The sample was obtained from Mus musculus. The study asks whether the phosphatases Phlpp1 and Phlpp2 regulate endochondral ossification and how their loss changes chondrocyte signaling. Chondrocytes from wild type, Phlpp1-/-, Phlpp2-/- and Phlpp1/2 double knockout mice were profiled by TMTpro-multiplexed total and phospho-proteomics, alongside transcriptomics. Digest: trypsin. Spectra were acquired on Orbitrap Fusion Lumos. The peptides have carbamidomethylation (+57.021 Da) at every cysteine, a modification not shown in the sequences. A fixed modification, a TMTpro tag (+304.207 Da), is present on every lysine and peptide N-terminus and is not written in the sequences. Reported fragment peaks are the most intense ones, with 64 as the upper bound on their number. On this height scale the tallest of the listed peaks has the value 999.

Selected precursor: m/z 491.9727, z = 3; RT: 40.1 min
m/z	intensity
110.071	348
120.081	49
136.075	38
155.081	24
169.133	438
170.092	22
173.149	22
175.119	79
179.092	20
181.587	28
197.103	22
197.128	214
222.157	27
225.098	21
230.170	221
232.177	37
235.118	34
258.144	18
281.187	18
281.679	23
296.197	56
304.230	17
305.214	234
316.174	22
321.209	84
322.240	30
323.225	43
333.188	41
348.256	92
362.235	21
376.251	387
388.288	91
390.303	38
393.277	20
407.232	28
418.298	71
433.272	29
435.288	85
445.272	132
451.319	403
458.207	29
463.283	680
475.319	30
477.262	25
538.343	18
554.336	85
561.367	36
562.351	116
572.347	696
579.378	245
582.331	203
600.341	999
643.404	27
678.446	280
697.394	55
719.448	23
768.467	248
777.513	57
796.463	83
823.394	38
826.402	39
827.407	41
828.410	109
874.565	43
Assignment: ASHPVVQK, probability 99%
Mods: only the fixed ones
Elemental formula: C54[13C]14H114N14[15N]4O17
Theoretical neutral mass: 1472.8960 Da
Matched intensity: 80%
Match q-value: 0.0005
Protein's organism: Mus musculus
Precursor neutral mass: 1472.896 Da
Order not shown by the fragments: none
Ions assigned: imm(H) = 110.07; internal-PV-CO = 169.13; internal-SH-CO = 197.10; internal-PV = 197.13; internal-SH = 225.10; internal-HP = 235.12; y2-NH3++ = 281.68; internal-PVV = 296.20; intact tag = 305.21; a1+ = 348.26; b1+ = 376.25; a2+ = 435.29; b2-H2O+ = 445.27; y1+ = 451.32; b2+ = 463.28; y2-H2O+ = 561.37; y2-NH3+ = 562.35; a3+ = 572.35; y2+ = 579.38; b3-H2O+ = 582.33; b3+ = 600.34; y3+ = 678.45; b4+ = 697.39; a5+ = 768.47; y4+ = 777.51; b5+ = 796.46; y5+ = 874.57